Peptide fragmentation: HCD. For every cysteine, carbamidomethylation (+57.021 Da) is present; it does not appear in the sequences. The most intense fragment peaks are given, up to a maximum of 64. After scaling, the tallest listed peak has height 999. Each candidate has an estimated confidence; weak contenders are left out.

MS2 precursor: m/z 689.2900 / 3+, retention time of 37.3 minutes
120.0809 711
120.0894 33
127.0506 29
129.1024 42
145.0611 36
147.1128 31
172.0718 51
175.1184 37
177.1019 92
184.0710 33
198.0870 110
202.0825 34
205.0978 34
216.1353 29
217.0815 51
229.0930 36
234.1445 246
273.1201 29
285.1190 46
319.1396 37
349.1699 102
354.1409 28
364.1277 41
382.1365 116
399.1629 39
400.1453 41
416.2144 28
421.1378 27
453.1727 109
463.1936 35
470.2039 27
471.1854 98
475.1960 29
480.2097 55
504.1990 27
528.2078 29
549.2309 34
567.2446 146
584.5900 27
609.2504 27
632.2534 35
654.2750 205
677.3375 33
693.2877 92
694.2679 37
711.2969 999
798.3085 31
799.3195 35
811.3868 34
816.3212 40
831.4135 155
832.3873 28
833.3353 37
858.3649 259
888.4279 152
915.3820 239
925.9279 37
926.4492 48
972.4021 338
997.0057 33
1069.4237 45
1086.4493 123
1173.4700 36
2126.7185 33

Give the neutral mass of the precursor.
The m/z less the proton mass (1.00728), all multiplied by 3, is 2064.848 Da.

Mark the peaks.
147.11 is y1 +K, 234.14 is y2 +S, 349.17 is y3 +D, 480.21 is y4 +M, 567.24 is y5 +S, 654.28 is y6 +S, 711.30 is y7 +G, 858.36 is y8 +F, 915.38 is y9 +G, 972.40 is y10 +G, 1086.45 is y11 +N, 145.06 is b2 +GS, 632.25 is b8, 833.34 is b11 +GSG, 129.10 is y1-H2O, 216.14 is y2-H2O, 549.23 is y5-H2O, 693.29 is y7-H2O, 694.27 is y7-NH3, 1069.42 is y11-NH3, 127.05 is b2-H2O, 198.09 is b3-H2O, 285.12 is b4-H2O, 399.16 is b5-H2O, 400.15 is b5-NH3, 470.20 is b6-H2O, 471.19 is b6-NH3, 528.21 is b7-NH3, 816.32 is b11-NH3, 172.07 is int(NG), 177.10 is int(GF-CO), 184.07 is int(SN-H2O), 202.08 is int(SN), 205.10 is int(GF), 229.09 is int(NGG), 273.12 is int(ASN), 319.14 is int(GFN), 421.14 is int(SSMD), 120.08 is immonium F

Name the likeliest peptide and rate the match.
GSASNAGSGSGFNGGFGSSMDSK, very strong, 99%

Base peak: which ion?
The peak at m/z 711.2969 belongs to y7, i.e. the last 7 residues (GSSMDSK), charge 1+.

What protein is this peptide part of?
TAR DNA-binding protein 43 (TARDBP, Q13148), residues 386 to 408.